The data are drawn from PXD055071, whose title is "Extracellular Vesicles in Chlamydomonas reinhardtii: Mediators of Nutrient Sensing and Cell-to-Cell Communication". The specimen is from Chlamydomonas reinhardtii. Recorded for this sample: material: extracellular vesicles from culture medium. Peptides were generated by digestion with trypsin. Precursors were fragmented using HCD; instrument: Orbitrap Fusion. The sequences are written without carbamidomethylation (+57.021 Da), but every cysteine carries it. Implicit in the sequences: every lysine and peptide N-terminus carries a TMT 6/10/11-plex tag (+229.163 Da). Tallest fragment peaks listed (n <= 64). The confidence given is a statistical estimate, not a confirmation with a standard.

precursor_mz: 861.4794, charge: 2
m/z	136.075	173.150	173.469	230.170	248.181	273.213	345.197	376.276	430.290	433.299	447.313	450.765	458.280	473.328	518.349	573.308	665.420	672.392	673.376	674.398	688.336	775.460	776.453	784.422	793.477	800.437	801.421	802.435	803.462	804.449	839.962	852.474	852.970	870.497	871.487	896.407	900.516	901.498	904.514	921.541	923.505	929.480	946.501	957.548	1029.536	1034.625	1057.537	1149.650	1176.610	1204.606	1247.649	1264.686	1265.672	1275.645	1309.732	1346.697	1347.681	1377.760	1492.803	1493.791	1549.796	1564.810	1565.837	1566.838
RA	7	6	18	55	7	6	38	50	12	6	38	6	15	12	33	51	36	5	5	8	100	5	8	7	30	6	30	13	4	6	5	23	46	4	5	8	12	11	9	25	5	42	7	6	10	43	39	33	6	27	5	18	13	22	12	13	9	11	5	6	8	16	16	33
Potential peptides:
1. DIDDLQQFAAK - 99%
Calculated monoisotopic mass: 1720.9401 Da
Mass error: +2.4 ppm
Share of listed intensity explained: 73%
Bonds covered: 10 of 10
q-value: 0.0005
Protein: Pyruvate kinase (CHLRE_05g234700v5, A0A2K3DST4)
Protein's organism: Chlamydomonas reinhardtii
Ion assignments: whole tag 230.170, b1 345.197, y1 376.276, a2 430.290, y2 447.313, b2 458.280, y3 518.349, b3 573.308, y4 665.420, b4 688.336, y5-NH3 776.453, y5 793.477, b5 801.421, precursor-H2O++ 852.474, precursor-NH3++ 852.970, y6-NH3 904.514, y6 921.541, b6 929.480, a7 1029.536, y7 1034.625, b7 1057.537, y8 1149.650, a8 1176.610, b8 1204.606, y9-NH3 1247.649, y9 1264.686, b9 1275.645, y10 1377.760